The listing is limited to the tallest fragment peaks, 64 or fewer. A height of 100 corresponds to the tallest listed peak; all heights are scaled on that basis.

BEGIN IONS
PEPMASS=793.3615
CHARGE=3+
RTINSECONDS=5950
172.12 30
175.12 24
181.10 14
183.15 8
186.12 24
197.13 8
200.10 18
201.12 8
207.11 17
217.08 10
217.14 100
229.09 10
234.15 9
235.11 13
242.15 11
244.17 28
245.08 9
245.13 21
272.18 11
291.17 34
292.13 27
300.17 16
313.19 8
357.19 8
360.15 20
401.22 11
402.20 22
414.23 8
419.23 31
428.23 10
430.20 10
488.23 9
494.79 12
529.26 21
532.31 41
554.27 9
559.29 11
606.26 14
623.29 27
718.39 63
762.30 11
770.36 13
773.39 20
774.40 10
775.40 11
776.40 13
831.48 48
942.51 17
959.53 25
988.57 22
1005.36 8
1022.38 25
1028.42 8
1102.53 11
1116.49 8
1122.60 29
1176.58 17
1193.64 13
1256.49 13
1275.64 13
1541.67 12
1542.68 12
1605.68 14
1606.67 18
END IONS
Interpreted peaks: y2 = 234.15, y3 = 291.17, y4 = 419.23, y5 = 532.31, y6 = 718.39, y7 = 831.48, y8 = 959.53, y9 = 1122.60, y10 = 1193.64, b2 = 229.09, b3 = 357.19, b4 = 488.23, b8 = 1022.38, b10 = 1256.49, b18^2 = 1116.49, y4-H2O = 401.22, y4-NH3 = 402.20, y8-NH3 = 942.51, b8-NH3 = 1005.36, internal-QLW = 428.23
ID: NNKMNC[Carbamidomethyl]MEYAYQLWLQGSK (firm, 99%)
PTMs: carbamidomethylation on C6
Chemical formula: C103H156N28O31S3
Calculated monoisotopic mass: 2377.0653 Da
Cleavages seen: 14 of 18
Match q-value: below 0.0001
Neutral mass: 2377.063 Da

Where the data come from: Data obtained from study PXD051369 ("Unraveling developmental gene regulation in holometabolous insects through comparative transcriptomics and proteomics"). Biological source: Bombyx mori. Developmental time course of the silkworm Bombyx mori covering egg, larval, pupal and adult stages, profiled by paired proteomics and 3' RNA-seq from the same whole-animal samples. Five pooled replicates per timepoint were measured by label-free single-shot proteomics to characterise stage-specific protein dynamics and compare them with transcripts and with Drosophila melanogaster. Sample details: material: whole animal; time: pupa, day 3 post-pupation; stage: pupa. Enzyme: trypsin. Recorded with HCD fragmentation (instrument: Orbitrap Exploris 480).